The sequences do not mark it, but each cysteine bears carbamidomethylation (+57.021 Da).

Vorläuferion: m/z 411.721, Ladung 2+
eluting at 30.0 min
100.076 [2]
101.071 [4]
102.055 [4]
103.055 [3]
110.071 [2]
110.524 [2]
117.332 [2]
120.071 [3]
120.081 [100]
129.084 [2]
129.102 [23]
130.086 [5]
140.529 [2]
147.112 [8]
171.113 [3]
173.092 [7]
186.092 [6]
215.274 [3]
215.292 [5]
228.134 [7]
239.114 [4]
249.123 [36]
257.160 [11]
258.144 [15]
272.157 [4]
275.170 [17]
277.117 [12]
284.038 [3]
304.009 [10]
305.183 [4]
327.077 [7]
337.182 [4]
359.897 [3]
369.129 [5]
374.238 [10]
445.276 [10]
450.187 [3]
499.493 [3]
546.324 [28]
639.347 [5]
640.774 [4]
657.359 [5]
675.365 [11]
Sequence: FETAVQK
Match confidence: confident, 99%
Modified residues: none
Calculated mass: 821.4283 Da
Share of listed intensity explained: 79%
Backbone bonds with an ion: 6 of 6
Source protein: DNA-binding protein HU (hup, A0AAI8QHU3)
Residues: 51-57
Interpreted peaks: {"immonium F": 120.08, "a2+": 249.12, "y5+": 546.32, "y1-H2O+": 129.10, "y2+": 275.17, "y2-NH3+": 258.14, "b2+": 277.12, "y2-H2O+": 257.16, "y6+": 675.37, "y4+": 445.28, "y3+": 374.24, "y1+": 147.11, "int TA": 173.09, "int VQ": 228.13, "y6-H2O+": 657.36, "y1-NH3+": 130.09, "int TAV": 272.16, "immonium Q": 101.07, "immonium E": 102.06, "int AV": 171.11}

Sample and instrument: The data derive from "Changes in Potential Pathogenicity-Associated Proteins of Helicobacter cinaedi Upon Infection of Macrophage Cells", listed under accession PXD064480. Taxonomy: Helicobacter cinaedi CCUG 18818 = ATCC BAA-847. Experimental condition: strain: ATCC BAA-847. Proteolysis was carried out with trypsin. The measurements were made on Q Exactive HF.